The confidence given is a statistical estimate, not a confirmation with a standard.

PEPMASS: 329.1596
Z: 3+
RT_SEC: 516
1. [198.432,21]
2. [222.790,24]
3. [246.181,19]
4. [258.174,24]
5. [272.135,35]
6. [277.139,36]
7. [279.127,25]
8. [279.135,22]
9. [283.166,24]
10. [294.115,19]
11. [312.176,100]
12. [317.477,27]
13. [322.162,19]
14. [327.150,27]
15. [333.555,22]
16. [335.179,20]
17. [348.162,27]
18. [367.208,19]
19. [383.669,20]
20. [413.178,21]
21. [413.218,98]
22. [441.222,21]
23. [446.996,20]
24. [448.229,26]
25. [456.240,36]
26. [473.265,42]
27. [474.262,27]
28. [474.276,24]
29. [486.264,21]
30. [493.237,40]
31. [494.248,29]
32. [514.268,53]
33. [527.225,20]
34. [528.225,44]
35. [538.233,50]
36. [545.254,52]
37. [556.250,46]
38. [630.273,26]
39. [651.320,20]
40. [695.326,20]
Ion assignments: 312.176 y2+ +HR | 441.222 y3+ +E | 556.250 y4+ +D | 413.218 y6++ +LR | 545.254 b4+ | 538.233 y4-H2O+ | 695.326 y5-NH3+ | 348.162 y5-NH3++ | 528.225 b4-NH3+ | 493.237 prec++ | 514.268 int. LRDE
Proposed peptide: C[+57.0215]LRDEHR
How sure: fairly high
PTMs: carbamidomethylation on C1; Chemical formula: C38H64N16O13S; Monoisotopic mass: 984.4559 Da; Error: +1.0 ppm; Bonds covered: 4 of 6; Source protein: 7-dehydrocholesterol reductase (DHCR7, Q9UBM7); Species: Homo sapiens; Observed mass: 984.457 Da; Residues whose order the peaks leave open: L2-R3, H6-R7

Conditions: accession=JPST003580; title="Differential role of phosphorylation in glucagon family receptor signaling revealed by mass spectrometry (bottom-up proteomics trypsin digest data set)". Species sampled: Homo sapiens. Experimental condition: strain: FreeStyle 293-F; material: cells; treatment: vehicle (DMSO); time: 10 min. The peptides result from digestion with trypsin.